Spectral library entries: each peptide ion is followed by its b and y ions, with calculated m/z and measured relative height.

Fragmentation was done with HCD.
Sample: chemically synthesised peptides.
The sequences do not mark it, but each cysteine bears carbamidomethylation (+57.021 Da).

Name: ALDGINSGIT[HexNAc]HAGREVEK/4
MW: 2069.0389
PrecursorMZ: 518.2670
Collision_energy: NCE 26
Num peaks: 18
147.113 9 y1
185.128 100 b2
276.155 3 y2
300.155 21 b3
357.177 19 b4
463.246 8 y8²⁺
504.266 3 y4
571.964 3 y14³⁺
590.971 9 y15³⁺
615.310 4 y9²⁺
629.313 25 y16³⁺
667.008 4 y17³⁺
671.852 9 y10²⁺
700.362 51 y11²⁺
717.389 3 y6
743.878 29 y12²⁺
800.900 73 y13²⁺
925.485 3 y8

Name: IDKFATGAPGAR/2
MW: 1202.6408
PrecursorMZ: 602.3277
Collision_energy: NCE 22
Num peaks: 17
175.119 6 y1
229.118 3 b2
357.213 34 b3
400.230 30 y4
471.267 12 y5
488.272 100 y10²⁺
504.282 41 b4
528.289 45 y6
545.786 28 y11²⁺
575.319 35 b5
629.337 60 y7
676.366 28 b6
700.374 76 y8
733.388 7 b7
804.425 20 b8
847.442 77 y9
975.537 3 y10

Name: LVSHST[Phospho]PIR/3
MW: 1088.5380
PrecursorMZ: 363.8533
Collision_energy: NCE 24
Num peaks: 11
175.119 21 y1
193.132 5 y3²⁺
213.160 9 b2
219.129 2 b4²⁺
288.203 4 y2
385.256 66 y3
395.684 52 y6²⁺
439.200 100 y7²⁺
488.734 66 y8²⁺
653.302 28 y5
790.361 3 y6

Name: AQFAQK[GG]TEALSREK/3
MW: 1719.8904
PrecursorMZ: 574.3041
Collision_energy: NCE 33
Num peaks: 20
147.113 4 y1
200.103 53 b2
316.690 1 y5²⁺
347.171 14 b3
352.208 2 y6²⁺
418.208 2 b4
432.257 5 y3
467.254 3 y8²⁺
519.289 25 y4
588.323 16 y9²⁺
632.373 22 y5
652.352 12 y10²⁺
687.870 45 y11²⁺
703.410 29 y6
761.405 100 y12²⁺
788.405 4 b6
832.452 26 y7
933.500 35 y8
1175.638 14 y9
1303.696 2 y10

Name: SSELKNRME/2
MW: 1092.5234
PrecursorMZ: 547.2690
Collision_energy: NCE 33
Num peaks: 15
148.060 3 y1
175.071 18 b2
304.114 38 b3
339.174 7 y5²⁺
395.716 34 y6²⁺
408.222 21 b7²⁺
417.198 6 b4
435.202 7 y3
460.237 16 y7²⁺
473.742 9 b8²⁺
503.753 35 y8²⁺
549.245 74 y4
677.340 100 y5
790.424 66 y6
919.467 28 y7

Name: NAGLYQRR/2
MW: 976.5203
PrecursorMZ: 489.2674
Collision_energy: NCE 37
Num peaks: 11
175.119 100 y1
186.087 72 b2
243.109 59 b3
356.193 9 b4
368.217 5 y5²⁺
396.727 23 y6²⁺
432.246 30 y7²⁺
622.342 8 y4
735.426 5 y5
792.448 12 y6
803.416 9 b7

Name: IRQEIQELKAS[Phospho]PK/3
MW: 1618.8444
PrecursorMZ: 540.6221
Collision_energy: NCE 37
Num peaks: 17
147.113 29 y1
244.166 51 y2
264.150 8 b4²⁺
270.192 7 b2
362.194 3 y6²⁺
384.722 5 b6²⁺
398.251 7 b3
449.243 3 b7²⁺
482.201 4 y4
527.294 100 b4
547.286 3 y9²⁺
610.296 10 y5
640.378 49 b5
723.380 5 y6
768.436 22 b6
897.479 38 b7
1010.563 14 b8